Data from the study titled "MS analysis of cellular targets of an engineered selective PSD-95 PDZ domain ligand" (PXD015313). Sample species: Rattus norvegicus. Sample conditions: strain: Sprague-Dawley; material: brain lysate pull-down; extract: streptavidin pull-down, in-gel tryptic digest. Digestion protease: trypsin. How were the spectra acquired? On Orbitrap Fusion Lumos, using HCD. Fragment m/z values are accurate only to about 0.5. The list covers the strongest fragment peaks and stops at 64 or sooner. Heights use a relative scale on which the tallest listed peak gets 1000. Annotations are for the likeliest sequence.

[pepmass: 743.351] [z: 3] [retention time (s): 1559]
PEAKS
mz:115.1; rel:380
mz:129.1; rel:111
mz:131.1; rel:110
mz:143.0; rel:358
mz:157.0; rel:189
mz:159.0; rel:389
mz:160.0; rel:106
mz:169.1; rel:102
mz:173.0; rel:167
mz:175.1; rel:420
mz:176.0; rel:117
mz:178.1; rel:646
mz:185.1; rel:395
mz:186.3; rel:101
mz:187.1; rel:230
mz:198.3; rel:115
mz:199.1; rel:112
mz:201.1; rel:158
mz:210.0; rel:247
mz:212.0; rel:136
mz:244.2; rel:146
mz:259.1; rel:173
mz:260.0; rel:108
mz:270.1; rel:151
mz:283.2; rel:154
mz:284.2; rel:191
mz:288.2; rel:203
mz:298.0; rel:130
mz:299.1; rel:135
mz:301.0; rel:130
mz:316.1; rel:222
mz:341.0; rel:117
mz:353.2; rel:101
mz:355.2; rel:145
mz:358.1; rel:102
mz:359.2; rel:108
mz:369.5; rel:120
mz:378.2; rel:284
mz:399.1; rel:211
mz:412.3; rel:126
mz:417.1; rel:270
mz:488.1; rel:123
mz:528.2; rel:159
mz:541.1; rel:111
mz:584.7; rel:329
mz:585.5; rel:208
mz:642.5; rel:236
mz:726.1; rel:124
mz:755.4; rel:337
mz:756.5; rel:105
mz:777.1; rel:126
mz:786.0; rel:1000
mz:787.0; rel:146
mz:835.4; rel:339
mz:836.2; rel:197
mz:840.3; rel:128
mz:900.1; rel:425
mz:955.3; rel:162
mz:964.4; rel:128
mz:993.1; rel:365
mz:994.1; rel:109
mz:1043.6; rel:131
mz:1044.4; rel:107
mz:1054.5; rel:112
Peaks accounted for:
175.1  y1 +R
755.4  y5
378.2  y5++
584.7  y10++
786.0  y14++
835.4  y15++ +V
900.1  y16++ +E
964.4  y17++ +E
993.1  y18++ +G
1043.6  y19++ +T
143.0  b2 +AA
244.2  b3 +T
301.0  b4 +G
283.2  b4-H2O
412.3  b5-H2O
115.1  a2
642.5  y4 or y11++
756.5  y5 iso1
What it could be:
- AATGEEVSAEDLGGADLHC(cam)R(me)R - likely
- AATGEEVSAEDLGGAD(me)LHC(cam)RR - unlikely
Precursor neutral mass: 2227.031 Da